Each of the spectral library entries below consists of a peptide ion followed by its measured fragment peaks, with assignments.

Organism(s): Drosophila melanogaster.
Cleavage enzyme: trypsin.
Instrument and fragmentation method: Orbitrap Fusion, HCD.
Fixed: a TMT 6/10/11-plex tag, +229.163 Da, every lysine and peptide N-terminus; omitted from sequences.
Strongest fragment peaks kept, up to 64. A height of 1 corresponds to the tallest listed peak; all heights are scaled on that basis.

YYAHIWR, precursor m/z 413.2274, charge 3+
132.081;0.022
136.076;0.476 imm Y
141.103;0.092
157.109;0.018 y1-H2O
158.093;0.085 y1-NH3
159.092;0.140 imm W
166.062;0.015
170.061;0.022
170.093;0.015
173.150;0.018
175.119;0.516 y1
176.160;0.028
178.087;0.016
178.134;0.037
181.109;0.023 int(AH-CO)
183.123;0.029
187.087;0.019
188.160;0.020
192.077;0.025
198.088;0.038
207.113;0.024
209.104;0.081 int(AH)
210.123;0.014
223.156;0.212 int(HI-CO)
229.109;0.048
230.171;0.528 intact tag
251.151;0.109 int(HI)
264.655;0.021
272.177;0.080 int(IW-CO)
284.140;0.023
290.162;0.022
299.151;0.101
300.171;0.058 int(IW)
301.167;0.018
306.175;0.109 y4^2+
322.188;0.036 int(AHI)
326.162;0.023
327.146;0.128
344.173;0.252 y2-NH3
361.199;0.489 y2
365.240;0.347 a1
368.704;0.025
372.168;0.050 int(YAH)
392.233;0.017
392.251;0.025
393.235;1.000 b1
419.220;0.015
439.247;0.020 b5^2+
457.258;0.037 y3-NH3
459.287;0.015
474.284;0.534 y3
484.268;0.016
512.310;0.016
528.305;0.281 a2
555.316;0.032
556.299;0.783 b2
594.317;0.022 y4-NH3
599.342;0.153 a3
611.344;0.133 y4
627.337;0.423 b3
682.382;0.060 y5
736.402;0.025 a4
764.397;0.018 b4
845.446;0.033 y6
Chance of being right: 0.99

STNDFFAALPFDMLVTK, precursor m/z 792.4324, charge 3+
120.081;0.819 imm F
217.133;0.142 int(PF-CO)
219.112;0.018 int(FA)
228.143;0.011
230.170;0.211 intact tag
245.128;0.089 int(PF)
247.074;0.034 int(DM)
263.102;0.013 int(DF)
317.201;0.013 b1
324.163;0.053
360.155;0.791 int(PFD)
376.275;0.362 y1
382.762;0.011
383.700;0.042
394.143;0.014 int(FDM)
397.697;0.133
415.197;0.033
418.248;0.020 b2
448.228;0.011
448.731;0.012
459.313;0.013 y2-H2O
463.201;0.044
471.231;0.232
473.238;0.039 int(LPFD)
477.322;0.775 y2
491.195;0.130 int(PFDM)
497.745;0.011
506.749;0.137
532.292;0.049 b3
542.268;0.035
558.275;0.013
576.284;0.074
576.391;0.587 y3
604.278;0.067 int(PFDML)
646.318;0.014
647.319;0.789 b4
675.352;0.013
689.475;0.257 y4
703.348;0.014 int(PFDMLV)
760.227;0.012
766.393;0.046 a5
794.387;1.000 b5
820.515;0.146 y5
913.459;0.068 a6
934.541;0.012
935.543;0.117 y6
940.460;0.012
941.455;0.339 b6
984.496;0.060 a7
1012.492;0.372 b7
1055.533;0.034 a8
1056.536;0.039 a8 isotope
1065.518;0.011 b8-H2O
1082.610;0.048 y7
1083.529;0.601 b8
1084.601;0.013
1161.650;0.013 y8-H2O
1168.610;0.028 a9
1179.661;0.335 y8
1196.613;0.229 b9
1197.615;0.247 b9 isotope
1277.647;0.012
1635.573;0.013
1939.795;0.013
Chance of being right: 0.99

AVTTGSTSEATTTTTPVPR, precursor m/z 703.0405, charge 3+
153.066;0.121
171.076;0.215 int(ST-H2O)
173.092;0.077 int(AT)
175.119;0.160 y1
185.092;0.364
189.087;0.101 int(ST)
199.071;0.172 int(SE-H2O)
217.082;0.213 int(SE)
230.170;0.177 intact tag
255.145;0.575 y2-NH3
272.172;0.521 y2
283.678;0.234
286.139;0.091
292.684;0.116
301.207;0.241 b1
321.194;0.269
359.718;0.103
364.710;0.130
372.280;0.077 a2
373.715;0.130
400.275;0.429 b2
406.229;0.245
415.234;0.273
440.740;0.212
449.745;0.459
451.266;0.086 y4-NH3
458.750;0.278
468.293;0.970 y4
483.313;0.108 b3-H2O
501.323;0.500 b3
514.266;0.152
523.271;0.106
525.314;0.132
569.340;0.508 y5
584.360;0.125 b4-H2O
602.371;0.477 b4
626.362;0.081
641.382;0.122 b5-H2O
659.392;1.000 b5
670.388;0.740 y6
686.366;0.077
718.430;0.176 a6
727.410;0.119
728.414;0.529 b6-H2O
746.424;0.802 b6
771.436;0.855 y7
819.478;0.122 a7
828.458;0.136
829.462;0.376 b7-H2O
836.463;0.092
847.472;0.502 b7
872.483;0.744 y8
916.494;0.409 b8-H2O
929.505;0.145
934.504;0.276 b8
937.510;0.159
973.531;0.720 y9
1008.547;0.082
1026.558;0.135 y10-H2O
1035.552;0.109 a9
1044.568;0.415 y10
1063.547;0.374 b9
1134.583;0.217 b10
1173.610;0.134 y11
Chance of being right: 0.99

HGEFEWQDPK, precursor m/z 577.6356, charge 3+
120.081;0.080 imm F
132.081;0.033
136.076;0.170
159.092;0.365 imm W
170.060;0.063
176.160;0.022
187.087;0.033
189.124;0.027
201.124;0.026
204.113;0.020
226.082;0.013
227.066;0.018
230.170;0.210 intact tag
237.168;0.105 y2^2+
244.093;0.019 int(QD)
263.153;0.032
270.124;0.025
273.213;0.023
277.118;0.021 int(EF)
277.150;0.070 b3^2+
277.163;0.015
298.119;0.054
301.207;0.100
315.145;0.014 int(WQ)
327.682;0.018
336.687;0.045
339.234;0.029 a1
350.685;0.057 b4^2+
350.706;0.015
367.229;0.105 b1
376.276;0.230 y1
396.119;0.030
398.260;0.029
401.208;0.019
413.146;0.021
415.206;0.044 b5^2+
424.251;0.051 b2
472.327;0.021
473.329;1.000 y2
485.243;0.015
508.245;0.015 b6^2+
525.299;0.064 a3
553.294;0.339 b3
564.335;0.073
565.338;0.081
570.346;0.015 y3-H2O
582.346;0.117
583.349;0.136
588.356;0.094 y3
647.268;0.044
648.271;0.068
672.368;0.089 a4
699.389;0.059 y4-NH3
700.363;0.176 b4
716.416;0.031 y4
730.421;0.016
745.410;0.014
746.413;0.029
801.411;0.143 a5
829.406;0.367 b5
947.469;0.030
948.472;0.136
987.491;0.035 a6
1015.486;0.027 b6
Chance of being right: 0.99